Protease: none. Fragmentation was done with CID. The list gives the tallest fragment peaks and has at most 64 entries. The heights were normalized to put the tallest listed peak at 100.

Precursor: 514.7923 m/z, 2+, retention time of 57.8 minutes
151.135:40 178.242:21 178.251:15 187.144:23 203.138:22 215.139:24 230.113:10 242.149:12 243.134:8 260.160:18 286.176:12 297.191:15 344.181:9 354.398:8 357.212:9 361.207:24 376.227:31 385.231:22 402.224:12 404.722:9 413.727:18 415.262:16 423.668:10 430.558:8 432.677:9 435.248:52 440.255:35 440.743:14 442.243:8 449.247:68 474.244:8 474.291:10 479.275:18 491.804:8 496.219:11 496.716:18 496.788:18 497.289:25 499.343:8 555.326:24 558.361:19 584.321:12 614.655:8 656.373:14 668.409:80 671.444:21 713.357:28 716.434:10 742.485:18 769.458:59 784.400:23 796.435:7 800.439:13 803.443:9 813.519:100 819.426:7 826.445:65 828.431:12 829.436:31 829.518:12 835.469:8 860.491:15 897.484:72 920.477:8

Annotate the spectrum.
mz,ion
203.138,y2
297.191,b3
344.181,int(TEL)
404.722,b7-H2O++
413.727,b7++
449.247,b8++
479.275,y8++
584.321,b5
713.357,b6
826.445,b7
860.491,y7
897.484,b8

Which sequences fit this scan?
* APKWTELAL [0.99]

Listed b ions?
b3, b5, b6, b7 and b8.